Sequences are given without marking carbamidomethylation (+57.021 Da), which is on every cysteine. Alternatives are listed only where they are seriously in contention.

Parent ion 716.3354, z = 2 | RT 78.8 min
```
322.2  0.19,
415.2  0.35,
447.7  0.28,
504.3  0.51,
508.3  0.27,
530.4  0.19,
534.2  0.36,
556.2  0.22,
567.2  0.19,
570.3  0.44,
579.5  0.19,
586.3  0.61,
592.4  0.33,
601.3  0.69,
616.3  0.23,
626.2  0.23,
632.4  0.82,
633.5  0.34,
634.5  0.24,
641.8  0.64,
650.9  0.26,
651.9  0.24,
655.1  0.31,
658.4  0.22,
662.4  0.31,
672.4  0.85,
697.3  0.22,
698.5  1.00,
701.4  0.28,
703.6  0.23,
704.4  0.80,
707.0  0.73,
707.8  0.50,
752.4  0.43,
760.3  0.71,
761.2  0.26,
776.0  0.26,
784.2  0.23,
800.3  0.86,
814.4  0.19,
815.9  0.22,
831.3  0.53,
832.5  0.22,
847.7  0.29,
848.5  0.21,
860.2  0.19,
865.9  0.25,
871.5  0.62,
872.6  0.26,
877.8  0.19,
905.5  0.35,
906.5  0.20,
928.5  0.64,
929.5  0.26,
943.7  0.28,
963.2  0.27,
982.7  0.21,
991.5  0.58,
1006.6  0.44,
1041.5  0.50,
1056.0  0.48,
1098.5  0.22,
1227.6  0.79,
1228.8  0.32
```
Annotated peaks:
504.3  y_4
632.4  y_5 +Q
760.3  y_7 +GA
831.3  y_8 +A
530.4  b_5
601.3  b_6 +A
672.4  b_7 +A
800.3  b_9 +GA
928.5  b_10 +Q
1041.5  b_11 +L
1098.5  b_12 +G
1227.6  b_13 +E
814.4  y_8-NH3
701.4  a_8
633.5  y_5 M+1
761.2  y_7 M+1
832.5  y_8 M+1
929.5  b_10 M+1
1228.8  b_13 M+1
Leading candidate: VAACQAAGAQLGEW
Probability correct: 0.99
Modifications: only the fixed ones | Molecular formula: C61H94N18O20S | Calculated monoisotopic mass: 1430.6612 Da | Cleavages seen: 8 of 13 | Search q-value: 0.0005 | Organism: Homo sapiens | Measured neutral mass: 1430.656 Da | Order taken from the database: V1-Q5, G8-A9

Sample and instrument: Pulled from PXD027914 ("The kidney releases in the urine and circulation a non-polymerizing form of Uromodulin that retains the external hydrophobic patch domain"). Origin (species): Homo sapiens. Recorded for this sample: method: Orbitrap Fusion Lumos, chymotrypsin digest, CID. Peptides were generated by digestion with chymotrypsin. Fragmentation: CID. MS2 resolution: low (0.5 m/z tolerance).